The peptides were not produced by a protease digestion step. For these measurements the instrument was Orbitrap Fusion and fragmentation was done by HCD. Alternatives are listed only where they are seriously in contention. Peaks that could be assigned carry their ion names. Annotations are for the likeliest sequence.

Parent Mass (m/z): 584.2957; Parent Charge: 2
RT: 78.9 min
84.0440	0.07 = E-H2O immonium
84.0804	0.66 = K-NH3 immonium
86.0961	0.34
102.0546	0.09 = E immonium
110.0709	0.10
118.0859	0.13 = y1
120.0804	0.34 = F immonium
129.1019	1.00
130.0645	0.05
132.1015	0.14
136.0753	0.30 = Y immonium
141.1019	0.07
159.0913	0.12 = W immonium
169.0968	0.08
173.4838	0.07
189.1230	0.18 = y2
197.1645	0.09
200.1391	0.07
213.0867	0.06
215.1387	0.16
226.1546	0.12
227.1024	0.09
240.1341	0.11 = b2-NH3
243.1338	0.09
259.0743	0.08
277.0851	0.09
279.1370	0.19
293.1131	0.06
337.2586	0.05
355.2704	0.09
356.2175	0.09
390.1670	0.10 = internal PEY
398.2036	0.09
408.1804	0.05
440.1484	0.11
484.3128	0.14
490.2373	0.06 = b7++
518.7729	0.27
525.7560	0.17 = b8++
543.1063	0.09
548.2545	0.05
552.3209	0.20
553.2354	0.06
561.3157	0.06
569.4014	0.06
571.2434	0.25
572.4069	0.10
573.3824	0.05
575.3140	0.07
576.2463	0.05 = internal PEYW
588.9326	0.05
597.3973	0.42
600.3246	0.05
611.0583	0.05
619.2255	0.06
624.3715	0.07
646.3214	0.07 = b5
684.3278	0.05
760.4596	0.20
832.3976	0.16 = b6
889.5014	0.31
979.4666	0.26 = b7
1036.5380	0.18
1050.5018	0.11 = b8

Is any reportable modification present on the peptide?
Nope.

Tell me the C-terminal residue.
Valine (V)

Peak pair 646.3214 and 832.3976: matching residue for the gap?
The step is 186.0762; tryptophan (W) has residue mass 186.0793 and matches it.

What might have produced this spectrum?
KQPEYWFAV [98%]
Looks chimeric with: KLLEIYEM(ox)L/2 at m/z 584.32, with y1 132.1015, y2 279.1370, b3 355.2704, y3 408.1804, b4 484.3128, y4 571.2434, b5 597.3973, y5 684.3278, b6 760.4596, b7 889.5014, b8 1036.5380